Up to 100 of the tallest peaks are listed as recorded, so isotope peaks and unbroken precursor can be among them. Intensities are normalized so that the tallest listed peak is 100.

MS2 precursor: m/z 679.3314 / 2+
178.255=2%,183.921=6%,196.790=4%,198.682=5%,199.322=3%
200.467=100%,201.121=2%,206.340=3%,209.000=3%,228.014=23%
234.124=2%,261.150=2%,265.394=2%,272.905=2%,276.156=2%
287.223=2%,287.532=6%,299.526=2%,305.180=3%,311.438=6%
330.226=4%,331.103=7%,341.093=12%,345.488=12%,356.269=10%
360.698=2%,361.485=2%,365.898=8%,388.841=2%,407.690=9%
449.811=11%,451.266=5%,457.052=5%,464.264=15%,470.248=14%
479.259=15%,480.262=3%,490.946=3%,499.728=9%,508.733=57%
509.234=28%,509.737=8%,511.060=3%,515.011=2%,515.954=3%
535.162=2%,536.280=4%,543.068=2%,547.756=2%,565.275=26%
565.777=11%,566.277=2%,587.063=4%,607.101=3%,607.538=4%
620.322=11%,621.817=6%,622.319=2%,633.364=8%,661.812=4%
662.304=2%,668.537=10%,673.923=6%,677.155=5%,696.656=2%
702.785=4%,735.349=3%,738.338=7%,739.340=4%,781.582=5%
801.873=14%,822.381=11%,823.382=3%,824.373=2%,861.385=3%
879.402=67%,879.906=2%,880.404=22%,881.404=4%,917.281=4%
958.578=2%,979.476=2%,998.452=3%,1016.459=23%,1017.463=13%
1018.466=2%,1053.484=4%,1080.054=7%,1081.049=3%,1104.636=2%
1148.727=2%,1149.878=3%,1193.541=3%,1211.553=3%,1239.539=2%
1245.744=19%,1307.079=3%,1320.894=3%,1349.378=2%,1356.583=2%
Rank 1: N[+0.9840]IIHGSDSVESAK
How sure: high, 99%
Precursor error: -2.9 ppm
Explained intensity: 46%
Measured neutral mass: 1356.648 Da
Residues the ladder does not order: S8-E10, S11-A12
Annotation:
y9 879.40
y10^2 508.73
y10^2 iso1 509.23
y11^2 565.28
y10 1016.46
y9 iso1 880.40
b4 479.26
y10 iso1 1017.46
y11^2 iso1 565.78
y6 620.32
y8 822.38
y10-H2O^2 499.73
y10^2 iso2 509.74
b7 738.34
y12^2 621.82
a4 451.27
b5 536.28
b7 iso1 739.34
b10 1053.48
y9 iso2 881.40
y9-H2O 861.39
b4 iso1 480.26
y3 305.18
y10-H2O 998.45
y8 iso1 823.38
y7 735.35
b12 1211.55
b12-H2O 1193.54
y12^2 iso1 622.32
y11^2 iso2 566.28
y10 iso2 1018.47
a2 201.12

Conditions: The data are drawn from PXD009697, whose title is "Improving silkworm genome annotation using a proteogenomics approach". This one is from Bombyx mori. enzyme=trypsin. Analysis was carried out on LTQ Orbitrap.